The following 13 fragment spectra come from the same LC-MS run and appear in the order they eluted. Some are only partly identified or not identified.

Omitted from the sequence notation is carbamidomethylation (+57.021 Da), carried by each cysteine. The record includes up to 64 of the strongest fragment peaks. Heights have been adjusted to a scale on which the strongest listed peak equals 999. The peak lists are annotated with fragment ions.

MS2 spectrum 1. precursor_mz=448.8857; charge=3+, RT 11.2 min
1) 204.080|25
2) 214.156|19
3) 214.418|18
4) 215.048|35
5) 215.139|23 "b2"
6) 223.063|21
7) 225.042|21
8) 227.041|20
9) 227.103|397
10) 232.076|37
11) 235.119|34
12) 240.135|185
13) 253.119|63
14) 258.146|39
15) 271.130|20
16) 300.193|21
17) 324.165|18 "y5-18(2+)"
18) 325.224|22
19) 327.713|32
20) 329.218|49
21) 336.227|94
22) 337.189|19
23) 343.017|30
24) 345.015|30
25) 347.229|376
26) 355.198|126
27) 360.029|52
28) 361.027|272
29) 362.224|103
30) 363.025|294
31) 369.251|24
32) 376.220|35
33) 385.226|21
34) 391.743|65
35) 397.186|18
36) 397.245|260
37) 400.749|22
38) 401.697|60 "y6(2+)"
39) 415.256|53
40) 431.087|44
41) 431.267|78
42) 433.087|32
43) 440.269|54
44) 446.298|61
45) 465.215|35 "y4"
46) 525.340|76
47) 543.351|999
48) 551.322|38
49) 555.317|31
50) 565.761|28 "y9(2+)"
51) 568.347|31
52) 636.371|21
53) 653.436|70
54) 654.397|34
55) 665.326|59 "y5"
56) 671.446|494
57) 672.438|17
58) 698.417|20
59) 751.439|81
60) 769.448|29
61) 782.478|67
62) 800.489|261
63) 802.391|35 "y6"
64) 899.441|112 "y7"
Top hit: TIACPHK[Lactyl]GCTK (prob. 0.40)

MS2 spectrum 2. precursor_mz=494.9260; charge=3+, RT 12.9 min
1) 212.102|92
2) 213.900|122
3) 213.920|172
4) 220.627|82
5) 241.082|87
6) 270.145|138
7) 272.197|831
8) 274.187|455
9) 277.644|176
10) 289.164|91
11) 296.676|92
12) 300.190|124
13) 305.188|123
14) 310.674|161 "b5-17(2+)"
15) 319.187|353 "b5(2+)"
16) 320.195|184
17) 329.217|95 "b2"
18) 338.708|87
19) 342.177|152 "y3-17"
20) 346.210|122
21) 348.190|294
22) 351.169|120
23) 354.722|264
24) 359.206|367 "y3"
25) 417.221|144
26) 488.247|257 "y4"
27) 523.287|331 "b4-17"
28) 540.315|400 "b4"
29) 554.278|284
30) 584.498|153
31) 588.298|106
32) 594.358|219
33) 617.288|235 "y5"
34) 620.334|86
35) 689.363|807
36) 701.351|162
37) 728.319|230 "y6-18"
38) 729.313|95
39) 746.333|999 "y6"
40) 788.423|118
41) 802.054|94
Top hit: K[Lactyl]KPNPVEEEPSR with an M+1 precursor (prob. 0.65) or KK[Lactyl]PNPVEEEPSR with an M+1 precursor (prob. 0.10)
The doubt is over which residue is modified.

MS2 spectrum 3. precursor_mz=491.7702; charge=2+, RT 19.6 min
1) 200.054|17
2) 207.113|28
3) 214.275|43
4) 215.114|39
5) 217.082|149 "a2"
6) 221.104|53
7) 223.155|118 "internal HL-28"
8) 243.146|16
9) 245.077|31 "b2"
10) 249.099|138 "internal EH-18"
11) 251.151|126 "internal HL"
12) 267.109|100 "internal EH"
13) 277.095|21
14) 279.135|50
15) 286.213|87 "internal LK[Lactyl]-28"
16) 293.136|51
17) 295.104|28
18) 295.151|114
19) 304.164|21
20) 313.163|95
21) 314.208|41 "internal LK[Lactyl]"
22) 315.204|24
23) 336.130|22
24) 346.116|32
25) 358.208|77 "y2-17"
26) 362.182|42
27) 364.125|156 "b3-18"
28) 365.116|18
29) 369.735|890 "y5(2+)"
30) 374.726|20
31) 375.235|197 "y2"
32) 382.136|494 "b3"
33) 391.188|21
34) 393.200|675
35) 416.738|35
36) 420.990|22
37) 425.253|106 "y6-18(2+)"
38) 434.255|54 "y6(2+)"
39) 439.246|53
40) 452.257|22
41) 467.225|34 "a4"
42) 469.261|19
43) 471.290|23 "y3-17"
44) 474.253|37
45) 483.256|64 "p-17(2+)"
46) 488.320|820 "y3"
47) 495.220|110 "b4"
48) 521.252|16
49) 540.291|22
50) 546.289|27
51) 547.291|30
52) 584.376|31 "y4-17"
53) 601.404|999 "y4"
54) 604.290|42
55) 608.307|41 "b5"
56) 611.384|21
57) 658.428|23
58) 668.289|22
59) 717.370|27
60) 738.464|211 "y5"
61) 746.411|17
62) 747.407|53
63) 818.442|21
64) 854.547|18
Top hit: DEHLLK[Lactyl]R (prob. 0.90)
Modified residues: lactylation on K6; Calculated mass: 981.5243 Da; Residues whose order the peaks leave open: K6-R7

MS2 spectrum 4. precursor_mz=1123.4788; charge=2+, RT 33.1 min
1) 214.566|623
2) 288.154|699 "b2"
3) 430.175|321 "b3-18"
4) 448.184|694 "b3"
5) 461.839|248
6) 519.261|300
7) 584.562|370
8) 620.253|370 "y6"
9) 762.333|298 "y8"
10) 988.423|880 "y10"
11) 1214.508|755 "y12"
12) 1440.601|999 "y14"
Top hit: K[Lactyl]SCVEEPEPEPEAAEGDGDK with an M+1 precursor (prob. 0.40)

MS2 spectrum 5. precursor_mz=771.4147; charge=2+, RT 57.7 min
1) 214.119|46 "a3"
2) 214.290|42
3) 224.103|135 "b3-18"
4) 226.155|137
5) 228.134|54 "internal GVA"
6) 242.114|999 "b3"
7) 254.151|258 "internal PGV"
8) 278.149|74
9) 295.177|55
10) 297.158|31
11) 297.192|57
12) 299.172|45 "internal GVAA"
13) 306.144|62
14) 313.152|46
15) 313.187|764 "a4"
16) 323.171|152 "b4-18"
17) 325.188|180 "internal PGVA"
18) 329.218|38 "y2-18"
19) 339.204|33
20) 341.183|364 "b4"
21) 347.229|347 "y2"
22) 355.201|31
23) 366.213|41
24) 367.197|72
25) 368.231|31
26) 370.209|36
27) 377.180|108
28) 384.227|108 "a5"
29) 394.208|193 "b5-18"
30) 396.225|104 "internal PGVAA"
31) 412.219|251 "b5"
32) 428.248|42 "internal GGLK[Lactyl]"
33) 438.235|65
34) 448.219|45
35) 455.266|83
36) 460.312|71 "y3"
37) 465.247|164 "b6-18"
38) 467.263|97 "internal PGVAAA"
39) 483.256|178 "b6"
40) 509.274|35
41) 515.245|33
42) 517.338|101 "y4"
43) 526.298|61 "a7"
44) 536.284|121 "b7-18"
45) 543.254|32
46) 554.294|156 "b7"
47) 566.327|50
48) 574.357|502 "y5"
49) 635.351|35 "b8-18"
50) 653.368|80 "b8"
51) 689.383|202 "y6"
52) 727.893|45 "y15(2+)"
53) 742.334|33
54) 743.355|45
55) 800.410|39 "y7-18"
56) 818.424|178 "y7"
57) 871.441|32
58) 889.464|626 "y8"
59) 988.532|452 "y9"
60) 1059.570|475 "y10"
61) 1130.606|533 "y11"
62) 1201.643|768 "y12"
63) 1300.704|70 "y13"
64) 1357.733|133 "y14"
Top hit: SPGVAAAVAEDGGLK[Lactyl]K (prob. 0.90)
Modified residues: lactylation on K15; Calculated mass: 1540.8097 Da; Residues whose order the peaks leave open: K15-K16

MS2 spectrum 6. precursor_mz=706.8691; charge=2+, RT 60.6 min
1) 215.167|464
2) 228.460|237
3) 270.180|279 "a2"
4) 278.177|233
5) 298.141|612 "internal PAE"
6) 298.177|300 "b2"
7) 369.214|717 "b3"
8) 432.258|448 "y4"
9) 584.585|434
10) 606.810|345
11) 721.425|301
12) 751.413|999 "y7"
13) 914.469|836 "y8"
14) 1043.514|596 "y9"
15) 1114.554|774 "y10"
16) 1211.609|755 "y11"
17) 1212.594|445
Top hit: K[Lactyl]PAEYGYVSLGR with an M+1 precursor (prob. 0.90)
Modified residues: lactylation on K1; Calculated mass: 1410.7143 Da; Residues whose order the peaks leave open: G6-V8, S9-R12

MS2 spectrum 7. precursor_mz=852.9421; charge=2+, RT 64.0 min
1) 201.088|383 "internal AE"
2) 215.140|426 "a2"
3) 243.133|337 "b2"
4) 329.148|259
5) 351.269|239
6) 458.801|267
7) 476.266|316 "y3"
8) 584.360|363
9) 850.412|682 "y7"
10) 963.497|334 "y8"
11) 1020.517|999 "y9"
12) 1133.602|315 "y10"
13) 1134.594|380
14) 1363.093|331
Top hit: ELAEQLGLSTGEK[Lactyl]EK with an M+1 precursor (prob. 0.35)

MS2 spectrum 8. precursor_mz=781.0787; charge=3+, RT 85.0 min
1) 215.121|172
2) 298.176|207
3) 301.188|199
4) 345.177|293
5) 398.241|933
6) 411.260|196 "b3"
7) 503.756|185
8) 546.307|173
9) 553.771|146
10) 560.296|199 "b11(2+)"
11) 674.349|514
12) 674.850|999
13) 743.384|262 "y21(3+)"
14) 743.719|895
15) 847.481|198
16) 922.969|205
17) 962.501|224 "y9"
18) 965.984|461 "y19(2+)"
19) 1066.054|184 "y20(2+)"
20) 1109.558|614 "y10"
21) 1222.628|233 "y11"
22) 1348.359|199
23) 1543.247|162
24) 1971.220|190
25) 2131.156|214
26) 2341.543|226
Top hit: IPK[Lactyl]SASAPSAHLFDSSQLVSAR (prob. 0.40)

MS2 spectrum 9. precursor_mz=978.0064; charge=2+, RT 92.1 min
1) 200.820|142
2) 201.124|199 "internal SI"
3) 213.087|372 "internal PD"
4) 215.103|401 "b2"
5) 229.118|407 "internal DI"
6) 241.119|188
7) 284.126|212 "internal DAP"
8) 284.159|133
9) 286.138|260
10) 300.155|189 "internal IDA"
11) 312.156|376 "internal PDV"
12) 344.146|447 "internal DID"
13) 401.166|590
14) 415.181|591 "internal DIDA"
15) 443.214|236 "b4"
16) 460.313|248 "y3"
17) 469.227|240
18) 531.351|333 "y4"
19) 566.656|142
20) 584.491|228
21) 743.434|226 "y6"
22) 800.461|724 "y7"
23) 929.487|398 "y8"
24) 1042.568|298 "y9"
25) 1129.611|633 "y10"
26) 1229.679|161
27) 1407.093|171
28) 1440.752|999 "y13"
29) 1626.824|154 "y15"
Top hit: VDIDAPDVSIEGPDAK[Lactyl]LK with an M+1 precursor (prob. 0.70)

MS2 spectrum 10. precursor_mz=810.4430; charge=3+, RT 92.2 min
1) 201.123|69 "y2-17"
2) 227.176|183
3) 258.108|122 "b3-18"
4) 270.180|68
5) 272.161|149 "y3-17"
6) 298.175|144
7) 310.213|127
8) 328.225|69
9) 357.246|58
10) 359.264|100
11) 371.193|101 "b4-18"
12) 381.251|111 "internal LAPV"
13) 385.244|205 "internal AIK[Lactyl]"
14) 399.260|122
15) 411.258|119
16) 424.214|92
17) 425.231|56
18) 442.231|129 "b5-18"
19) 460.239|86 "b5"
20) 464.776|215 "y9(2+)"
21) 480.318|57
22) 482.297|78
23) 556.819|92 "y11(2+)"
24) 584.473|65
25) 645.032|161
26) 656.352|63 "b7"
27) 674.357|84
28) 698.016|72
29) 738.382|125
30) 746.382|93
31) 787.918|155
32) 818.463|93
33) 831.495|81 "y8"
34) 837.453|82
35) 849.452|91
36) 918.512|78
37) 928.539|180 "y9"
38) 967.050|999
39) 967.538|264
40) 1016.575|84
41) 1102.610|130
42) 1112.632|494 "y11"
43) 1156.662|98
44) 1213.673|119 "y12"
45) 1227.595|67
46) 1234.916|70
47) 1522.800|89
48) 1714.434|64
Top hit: TSSLAPVVGTTTTTPSPSAIK[Lactyl]AAAK (prob. 0.20) or TSSLAPVVGTTTTTPSPSAIKAAAK[Lactyl] (prob. 0.15)
The doubt is over which residue is modified.

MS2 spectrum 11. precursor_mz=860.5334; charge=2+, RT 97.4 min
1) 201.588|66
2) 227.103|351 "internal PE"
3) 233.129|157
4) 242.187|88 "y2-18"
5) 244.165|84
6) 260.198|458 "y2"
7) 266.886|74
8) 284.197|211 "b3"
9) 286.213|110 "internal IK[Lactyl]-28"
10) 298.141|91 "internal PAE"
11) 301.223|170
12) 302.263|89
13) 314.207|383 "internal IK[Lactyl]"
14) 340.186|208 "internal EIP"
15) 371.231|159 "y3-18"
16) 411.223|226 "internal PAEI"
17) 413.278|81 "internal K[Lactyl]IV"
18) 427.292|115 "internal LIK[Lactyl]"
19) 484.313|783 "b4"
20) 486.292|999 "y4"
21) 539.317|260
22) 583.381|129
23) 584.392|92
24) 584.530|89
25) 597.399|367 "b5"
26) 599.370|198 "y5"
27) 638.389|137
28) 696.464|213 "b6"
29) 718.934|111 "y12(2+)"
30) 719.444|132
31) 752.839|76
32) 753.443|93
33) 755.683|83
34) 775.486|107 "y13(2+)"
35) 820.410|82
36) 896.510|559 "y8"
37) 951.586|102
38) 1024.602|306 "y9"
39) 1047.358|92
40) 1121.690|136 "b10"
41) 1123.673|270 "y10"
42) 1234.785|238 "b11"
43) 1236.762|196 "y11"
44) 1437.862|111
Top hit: GLIK[Lactyl]IVKPAEIPELK (prob. 0.75)

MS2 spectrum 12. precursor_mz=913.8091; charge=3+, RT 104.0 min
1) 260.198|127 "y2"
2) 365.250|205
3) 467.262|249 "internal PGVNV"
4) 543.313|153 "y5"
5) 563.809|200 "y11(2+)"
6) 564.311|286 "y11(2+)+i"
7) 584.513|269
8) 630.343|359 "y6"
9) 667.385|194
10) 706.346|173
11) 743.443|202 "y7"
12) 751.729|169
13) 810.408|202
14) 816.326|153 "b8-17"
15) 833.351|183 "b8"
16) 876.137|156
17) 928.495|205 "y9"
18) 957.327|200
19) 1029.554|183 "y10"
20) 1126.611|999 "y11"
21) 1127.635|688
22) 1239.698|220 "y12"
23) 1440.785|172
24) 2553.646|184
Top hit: SSGCDVNLPGVNVK[Lactyl]LPTGQISGPEIK with an M+1 precursor (prob. 0.40)

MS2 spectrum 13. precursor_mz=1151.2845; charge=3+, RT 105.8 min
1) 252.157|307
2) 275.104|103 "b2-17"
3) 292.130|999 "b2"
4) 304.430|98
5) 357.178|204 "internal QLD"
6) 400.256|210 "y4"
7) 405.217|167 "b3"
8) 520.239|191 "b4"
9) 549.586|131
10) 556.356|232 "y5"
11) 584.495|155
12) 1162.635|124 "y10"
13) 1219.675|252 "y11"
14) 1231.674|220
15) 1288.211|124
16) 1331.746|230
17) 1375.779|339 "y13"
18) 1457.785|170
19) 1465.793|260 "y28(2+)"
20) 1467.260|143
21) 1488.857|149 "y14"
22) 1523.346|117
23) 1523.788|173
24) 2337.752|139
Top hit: YQLDPTASISAK[Lactyl]VNNSSLIGVGYTQTLRPGVK with an M+2 precursor (prob. 0.15) or YQLDPTASISAK[Lactyl]VN[Deamidated]NSSLIGVGYTQTLRPGVK with an M+1 precursor (prob. 0.10) or YQLDPTASISAK[Lactyl]VNN[Deamidated]SSLIGVGYTQTLRPGVK with an M+1 precursor (prob. 0.10)
The extra dalton could be deamidation or an isotope peak.

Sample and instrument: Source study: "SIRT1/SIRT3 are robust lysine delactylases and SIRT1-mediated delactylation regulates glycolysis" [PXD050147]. The specimen is from Homo sapiens. Experimental condition: strain: HepG2; material: cells; health: hepatoblastoma; genotype: SIRT1 knockout; extract: lysine lactylation peptide enrichment (pan anti-Kla). Enzyme: trypsin. Peptides were fragmented with HCD and the spectra were recorded on Q Exactive HF.